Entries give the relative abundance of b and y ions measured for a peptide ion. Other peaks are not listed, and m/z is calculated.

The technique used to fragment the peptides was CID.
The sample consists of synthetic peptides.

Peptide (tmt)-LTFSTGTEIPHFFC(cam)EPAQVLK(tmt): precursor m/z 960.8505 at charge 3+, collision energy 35
1179.646 999 (b9)
884.577 908 (y6)
851.453 863 (y12^2+)
1066.562 636 (b8)
707.382 409 (b11^2+)
780.917 363 (b12^2+)
854.451 363 (b13^2+)
1320.718 363 (y9)
998.987 318 (b15^2+)
1173.650 272 (y8)
376.276 227 (y1)
489.360 227 (y2)
802.926 182 (y11^2+)
934.466 182 (b14^2+)
937.519 182 (b7)
1196.596 182 (b19^2+)
1467.787 182 (y10)
588.428 136 (y3)
1013.619 136 (y7)
1147.062 136 (b18^2+)
1253.138 136 (b20^2+)
591.370 91 (b3)
716.487 91 (y4)
779.450 91 (b5)
787.524 91 (y5)
907.995 91 (y13^2+)
1083.032 91 (b17^2+)
1269.649 91 (y20^2+)
1701.898 91 (y12)
444.302 45 (b2)
678.402 45 (b4)
836.472 45 (b6)
1047.514 45 (b16^2+)

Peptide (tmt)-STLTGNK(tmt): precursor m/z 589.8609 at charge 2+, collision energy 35
648.388 999 (y4)
547.340 926 (y3)
376.276 755 (y1)
531.334 560 (b3)
632.382 536 (b4)
862.520 487 (y6)
761.472 463 (y5)
490.319 390 (y2)
418.250 341 (b2)
689.403 341 (b5)
317.202 292 (b1)
803.446 268 (b6)
431.763 122 (y6^2+)
324.698 24 (y4^2+)
381.240 24 (y5^2+)

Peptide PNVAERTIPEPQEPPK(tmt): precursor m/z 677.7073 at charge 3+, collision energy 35
731.370 999 (b13^2+)
570.381 909 (y3)
462.771 809 (y6^2+)
575.819 679 (y8^2+)
881.484 500 (b8)
285.694 350 (y3^2+)
1107.579 290 (b10)
666.849 190 (b12^2+)
473.328 180 (y2)
667.352 140 (b6)
699.424 140 (y4)
860.975 140 (y13^2+)
376.276 130 (y1)
779.897 110 (b14^2+)
1461.733 110 (b13)
554.293 80 (b10^2+)
910.509 80 (y14^2+)
825.457 60 (y12^2+)
237.168 50 (y2^2+)
632.361 40 (y9^2+)
760.935 40 (y11^2+)
311.171 30 (b3)
768.400 30 (b7)
827.482 30 (y5)
924.535 30 (y6)
1332.691 30 (b12)
441.246 20 (b8^2+)
489.772 20 (b9^2+)
511.251 20 (b5)
602.820 20 (b11^2+)
1053.578 20 (y7)
212.103 10 (b2)
382.208 10 (b4)
384.704 10 (b7^2+)
527.293 10 (y7^2+)
682.885 10 (y10^2+)
828.423 10 (b15^2+)
1150.631 10 (y8)

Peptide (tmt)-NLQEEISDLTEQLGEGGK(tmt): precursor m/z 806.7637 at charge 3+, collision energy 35
676.383 999 (y5)
788.425 756 (y13^2+)
490.319 742 (y3)
789.467 688 (y6)
376.276 526 (y1)
956.525 405 (b6)
433.297 378 (y2)
619.361 324 (y4)
1271.668 243 (b9)
688.367 162 (y11^2+)
731.883 148 (y12^2+)
917.525 148 (y7)
714.398 135 (b4)
1043.557 121 (b7)
843.441 94 (b5)
1372.716 94 (b10)
585.356 81 (b3)
1046.568 81 (y8)
1158.584 81 (b8)
1501.758 81 (b11)
523.788 67 (y8^2+)
981.497 67 (y16^2+)
459.266 54 (y7^2+)
630.854 54 (y10^2+)
852.946 54 (y14^2+)
574.311 40 (y9^2+)
1038.039 40 (y17^2+)
344.213 27 (b1)
395.237 27 (y6^2+)
457.297 27 (b2)
1147.616 27 (y9)
1629.817 27 (b12)

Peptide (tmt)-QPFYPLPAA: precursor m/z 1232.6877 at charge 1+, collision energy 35
975.550 999 (b6)
765.413 949 (b4)
875.466 430 (y8)
1143.640 320 (b8)
602.350 200 (b3)
468.282 100 (y5)
358.229 90 (b1)
862.466 90 (b5)
631.345 50 (y6)
1072.603 40 (b7)
455.282 20 (b2)